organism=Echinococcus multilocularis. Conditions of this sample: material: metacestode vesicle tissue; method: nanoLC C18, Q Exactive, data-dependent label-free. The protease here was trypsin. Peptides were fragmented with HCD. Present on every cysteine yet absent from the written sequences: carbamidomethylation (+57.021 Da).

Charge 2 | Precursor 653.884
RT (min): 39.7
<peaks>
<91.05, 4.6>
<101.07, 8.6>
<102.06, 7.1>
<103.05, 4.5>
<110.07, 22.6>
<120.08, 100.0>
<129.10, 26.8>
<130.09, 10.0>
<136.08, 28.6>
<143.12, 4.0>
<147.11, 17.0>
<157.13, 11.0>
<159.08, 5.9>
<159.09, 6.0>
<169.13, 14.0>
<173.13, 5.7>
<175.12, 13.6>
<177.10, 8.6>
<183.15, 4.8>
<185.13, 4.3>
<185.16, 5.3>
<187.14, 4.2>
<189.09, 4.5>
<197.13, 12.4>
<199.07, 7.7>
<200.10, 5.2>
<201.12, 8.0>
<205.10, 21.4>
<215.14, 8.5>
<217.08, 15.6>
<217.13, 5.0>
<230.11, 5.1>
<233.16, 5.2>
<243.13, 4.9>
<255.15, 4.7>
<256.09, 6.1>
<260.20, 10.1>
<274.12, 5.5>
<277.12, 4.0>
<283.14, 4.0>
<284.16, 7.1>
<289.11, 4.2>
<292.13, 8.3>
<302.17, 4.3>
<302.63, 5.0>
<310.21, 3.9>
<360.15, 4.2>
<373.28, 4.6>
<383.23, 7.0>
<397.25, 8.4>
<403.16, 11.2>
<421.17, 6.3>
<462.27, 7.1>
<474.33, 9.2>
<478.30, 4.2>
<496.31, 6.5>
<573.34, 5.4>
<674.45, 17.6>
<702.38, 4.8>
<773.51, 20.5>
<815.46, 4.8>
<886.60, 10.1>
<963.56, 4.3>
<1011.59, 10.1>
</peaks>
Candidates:
1. FGSEIVSITILK: near certain
PTMs: none
Molecular formula: C61H103N13O18
Protein: Acetyl coenzyme A acetyltransferase cytosolic (EmuJ_000976900, A0A068YIR7)
Order not fixed by the main ion series: F1-G2, S7-I8
Peak identities:
102.06 → imm(E)
120.08 → imm(F)
129.10 → y1-H2O
130.09 → y1-NH3
147.11 → y1
173.13 → int SI-CO
177.10 → a2
187.14 → int IT-CO
189.09 → int SE-CO
197.13 → int IT-H2O
199.07 → int SE-H2O
201.12 → int SI
205.10 → b2
215.14 → int IT
217.08 → int SE
243.13 → int EI
260.20 → y2
274.12 → b3-H2O
284.16 → int SIT-H2O
292.13 → b3
302.17 → int SIT
373.28 → y3
403.16 → b4-H2O
421.17 → b4
474.33 → y4
674.45 → y6
773.51 → y7
886.60 → y8